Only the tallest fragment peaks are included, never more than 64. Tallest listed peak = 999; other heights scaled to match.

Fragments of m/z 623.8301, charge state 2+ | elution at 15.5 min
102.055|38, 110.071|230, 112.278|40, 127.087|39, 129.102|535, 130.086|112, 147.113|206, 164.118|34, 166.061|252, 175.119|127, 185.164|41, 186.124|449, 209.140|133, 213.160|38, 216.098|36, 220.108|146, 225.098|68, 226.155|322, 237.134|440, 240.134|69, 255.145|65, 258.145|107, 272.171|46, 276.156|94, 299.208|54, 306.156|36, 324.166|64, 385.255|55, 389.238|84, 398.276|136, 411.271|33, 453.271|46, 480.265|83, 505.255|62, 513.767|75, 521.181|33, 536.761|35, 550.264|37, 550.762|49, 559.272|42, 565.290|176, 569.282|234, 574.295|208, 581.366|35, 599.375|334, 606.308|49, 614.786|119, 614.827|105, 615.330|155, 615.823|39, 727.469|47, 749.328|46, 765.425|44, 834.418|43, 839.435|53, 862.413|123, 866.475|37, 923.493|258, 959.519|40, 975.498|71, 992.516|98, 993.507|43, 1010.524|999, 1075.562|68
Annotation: 175.12 is y1 +R | 765.43 is y6 | 866.48 is y7 +T | 923.49 is y8 +G | 1010.52 is y9 +S | 574.30 is y10++ +H | 237.13 is b2 +VH | 324.17 is b3 +S | 992.52 is y9-H2O | 993.51 is y9-NH3 | 565.29 is y10-H2O++ | 306.16 is b3-H2O | 209.14 is a2 | 614.83 is precursor-H2O++ | 110.07 is imm. H | 615.33 is precursor-H2O++ isotope
Rank 1: VHSGTYQVTVR
ID confidence: 0.99
Could also be: nothing close
Chemical formula: C54H87N17O17; Backbone bonds with an ion: 6 of 10; Organism: Homo sapiens; Order taken from the database: Y6-V10

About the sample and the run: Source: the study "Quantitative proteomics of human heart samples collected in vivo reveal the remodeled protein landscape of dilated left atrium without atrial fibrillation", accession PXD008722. The sample material stems from Homo sapiens. Recorded for this sample: material: right atrium biopsy; clinical group: mitral valve regurgitation; fraction: 10. For digestion, trypsin was used. Fragmentation by HCD; spectra measured on Q Exactive.